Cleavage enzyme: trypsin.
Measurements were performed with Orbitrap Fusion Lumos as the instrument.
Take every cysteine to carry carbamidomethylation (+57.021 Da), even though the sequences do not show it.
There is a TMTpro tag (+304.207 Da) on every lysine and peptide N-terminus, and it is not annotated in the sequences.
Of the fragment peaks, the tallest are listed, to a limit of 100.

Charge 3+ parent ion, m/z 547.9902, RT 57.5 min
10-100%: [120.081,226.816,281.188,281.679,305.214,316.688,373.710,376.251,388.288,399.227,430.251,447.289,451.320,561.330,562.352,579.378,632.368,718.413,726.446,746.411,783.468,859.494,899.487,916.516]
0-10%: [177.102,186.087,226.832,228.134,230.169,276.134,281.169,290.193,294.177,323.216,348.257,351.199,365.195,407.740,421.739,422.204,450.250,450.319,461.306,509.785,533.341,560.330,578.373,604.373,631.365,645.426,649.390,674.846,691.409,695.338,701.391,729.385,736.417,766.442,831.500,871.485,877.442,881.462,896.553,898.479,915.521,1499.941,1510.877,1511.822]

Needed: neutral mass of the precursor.
The value is 1640.949 Da, the product of (m/z − 1.00728) and 3.

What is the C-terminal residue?
Lysine, i.e. K.

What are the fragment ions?
451.320	y(1) +K
579.378	y(2) +Q
290.193	y(2)++
726.446	y(3) +F
783.468	y(4) +G
896.553	y(5) +L
399.227	y(8)+++ +NAN
376.251	b(1) +A
447.289	b(2) +A
561.330	b(3) +N
632.368	b(4) +A
746.411	b(5) +N
859.494	b(6) +L
916.516	b(7) +G
562.352	y(2)-NH3
281.679	y(2)-NH3++
766.442	y(4)-NH3
729.385	b(5)-NH3
899.487	b(7)-NH3
348.257	a(1)
533.341	a(3)
604.373	a(4)
718.413	a(5)
831.500	a(6)
186.087	int(AN)
228.134	int(NL)
276.134	int(FQ)
120.081	imm(F)
305.214	cleaved tag

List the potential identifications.
AANANLGFQK (high, 99%)